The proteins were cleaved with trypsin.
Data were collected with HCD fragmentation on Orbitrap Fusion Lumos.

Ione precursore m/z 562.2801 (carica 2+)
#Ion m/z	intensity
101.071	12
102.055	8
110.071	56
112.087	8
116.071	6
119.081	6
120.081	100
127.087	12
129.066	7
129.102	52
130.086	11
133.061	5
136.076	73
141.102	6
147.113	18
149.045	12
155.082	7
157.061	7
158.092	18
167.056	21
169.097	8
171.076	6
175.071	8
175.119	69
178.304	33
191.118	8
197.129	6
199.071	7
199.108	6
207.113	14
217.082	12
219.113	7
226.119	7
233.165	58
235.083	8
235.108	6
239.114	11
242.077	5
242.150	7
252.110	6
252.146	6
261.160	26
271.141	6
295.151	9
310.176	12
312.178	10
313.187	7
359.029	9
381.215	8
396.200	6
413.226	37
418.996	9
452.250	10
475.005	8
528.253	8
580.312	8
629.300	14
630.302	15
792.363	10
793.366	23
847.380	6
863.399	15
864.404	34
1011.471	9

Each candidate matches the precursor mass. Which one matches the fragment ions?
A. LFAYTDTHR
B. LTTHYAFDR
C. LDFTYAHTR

The answer is A.

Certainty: 99%
Fragment assignments: 110.071 is immonium H, 112.087 is immonium R-NH3, 120.081 is immonium F, 136.076 is immonium Y, 158.092 is y1-NH3, 175.119 is y1, 191.118 is FA-CO internal, 199.071 is TD-H2O internal, 207.113 is AY-CO internal, 217.082 is TD internal, 219.113 is FA internal, 233.165 is a2, 235.108 is AY internal, 239.114 is TH internal, 261.160 is b2, 295.151 is y2-NH3, 312.178 is y2, 396.200 is y3-NH3, 413.226 is y3, 528.253 is y4, 629.300 is y5, 792.363 is y6, 863.399 is y7